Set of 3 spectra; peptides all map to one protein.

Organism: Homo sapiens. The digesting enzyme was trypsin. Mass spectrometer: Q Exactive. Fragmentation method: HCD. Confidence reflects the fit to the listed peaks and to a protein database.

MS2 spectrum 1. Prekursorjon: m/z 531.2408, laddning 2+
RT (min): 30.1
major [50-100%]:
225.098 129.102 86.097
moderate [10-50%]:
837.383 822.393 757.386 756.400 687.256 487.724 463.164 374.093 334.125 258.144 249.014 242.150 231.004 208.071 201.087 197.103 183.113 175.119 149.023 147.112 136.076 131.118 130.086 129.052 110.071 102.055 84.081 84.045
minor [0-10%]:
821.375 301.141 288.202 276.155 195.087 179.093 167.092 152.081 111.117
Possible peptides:
1. SHC[+45.9877]IAEVEK - 99%
Identified fragments:
imm L/I: 86.097
b2: 225.098
y1-H2O: 129.102
imm K-NH3: 84.081
y1: 147.112
imm H: 110.071
y1-NH3: 130.086
b3: 374.093
imm E: 102.055
a2: 197.103
y2-H2O: 258.144
internal C[+45.9877]IAE: 463.164
y7: 837.383
internal AE: 201.087
imm E-H2O: 84.045
y8^2+: 487.724
b6: 687.256
internal C[+45.9877]IA: 334.125
y2: 276.155

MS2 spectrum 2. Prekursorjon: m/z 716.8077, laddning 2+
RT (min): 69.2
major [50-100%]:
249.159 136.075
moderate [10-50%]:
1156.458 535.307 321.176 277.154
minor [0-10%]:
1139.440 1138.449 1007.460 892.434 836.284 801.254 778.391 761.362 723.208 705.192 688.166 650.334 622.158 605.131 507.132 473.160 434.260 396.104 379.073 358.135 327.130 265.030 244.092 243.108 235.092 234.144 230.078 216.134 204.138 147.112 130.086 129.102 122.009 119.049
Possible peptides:
1. YIC[+45.9877]DNQDTISSK - 99%
Identified fragments:
imm Y: 136.075
a2: 249.159
y3: 321.176
y10: 1156.458
b2: 277.154
y5: 535.307
y6: 650.334
y8: 892.434
y2: 234.144
y9: 1007.460
y4: 434.260
y1: 147.112
y7: 778.391
internal C[+45.9877]DN: 379.073
y1-H2O: 129.102
y7-NH3: 761.362
internal C[+45.9877]DNQ: 507.132
internal NQ: 243.108
y10-NH3: 1139.440
y1-NH3: 130.086
internal DNQ: 358.135
y10-H2O: 1138.449
y2-H2O: 216.134
internal DN: 230.078
internal DNQD: 473.160
internal C[+45.9877]D: 265.030
internal QD: 244.092

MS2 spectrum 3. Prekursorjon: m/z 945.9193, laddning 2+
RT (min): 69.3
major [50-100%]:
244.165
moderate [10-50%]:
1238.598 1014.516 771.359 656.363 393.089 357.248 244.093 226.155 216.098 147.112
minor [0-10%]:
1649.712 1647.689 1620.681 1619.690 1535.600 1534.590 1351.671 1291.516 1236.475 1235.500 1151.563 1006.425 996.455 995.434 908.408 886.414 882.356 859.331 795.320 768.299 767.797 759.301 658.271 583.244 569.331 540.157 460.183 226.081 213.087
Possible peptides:
1. NEC[+45.9877]FLSHKDDSPDLPK - 99%
Identified fragments:
y2: 244.165
b2: 244.093
b3: 393.089
y2-H2O: 226.155
y1: 147.112
y3: 357.248
y6: 656.363
y11: 1238.598
a2: 216.098
y9: 1014.516
y10: 1151.563
b14: 1647.689
y5: 569.331
b4: 540.157
y8: 886.414
b10: 1235.500
b2-H2O: 226.081
b13 13C: 1535.600
internal PD: 213.087
b13: 1534.590
a14 13C: 1620.681
y12: 1351.671
b7-H2O: 859.331
a14: 1619.690
b13^2+: 767.797
b13-NH3^2+: 759.301

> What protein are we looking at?
Albumin (ALB, P02769, Bos taurus).

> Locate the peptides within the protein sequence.
NECFLSHKDDSPDLPK (123-138), YICDNQDTISSK (286-297), SHCIAEVEK (310-318).

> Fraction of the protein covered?
The coverage comes to 37 of 607 residues, or 6%.